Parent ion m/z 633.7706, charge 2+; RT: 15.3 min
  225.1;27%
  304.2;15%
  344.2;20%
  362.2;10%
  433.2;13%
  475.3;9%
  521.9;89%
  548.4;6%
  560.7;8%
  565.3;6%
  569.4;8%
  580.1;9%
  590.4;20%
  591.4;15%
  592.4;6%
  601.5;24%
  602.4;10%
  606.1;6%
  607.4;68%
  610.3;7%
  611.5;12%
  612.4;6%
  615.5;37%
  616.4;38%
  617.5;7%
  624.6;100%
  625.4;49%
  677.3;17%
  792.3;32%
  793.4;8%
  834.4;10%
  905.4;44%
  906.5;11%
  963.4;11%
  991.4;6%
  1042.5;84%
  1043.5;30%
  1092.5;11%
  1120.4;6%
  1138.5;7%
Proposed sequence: SHHLDEDEER
Reliability: secure
Modifications: none; Monoisotopic mass: 1265.5273 Da; Intensity explained: 63%; Bonds covered: 8 of 9
Annotated peaks:
* 624.6 = p-H2O^2+
* 521.9 = y8^2+
* 1042.5 = y8
* 905.4 = y7
* 792.3 = y6
* 1043.5 = y8 13C
* 225.1 = b2
* 590.4 = y9^2+ or b5
* 344.2 = b3-H2O
* 677.3 = y5
* 304.2 = y2
* 433.2 = y3
* 1092.5 = b9
* 963.4 = b8
* 906.5 = y7 13C
* 834.4 = b7
* 362.2 = b3
* 475.3 = b4
* 793.4 = y6 13C
* 548.4 = y4

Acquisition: Sample conditions: run type: standard; material: synthetic tryptic peptide pool. MS2 spectra: CID, acquired on Orbitrap Fusion ETD. Fragment tolerance: 0.5 m/z. Source: synthetic peptides.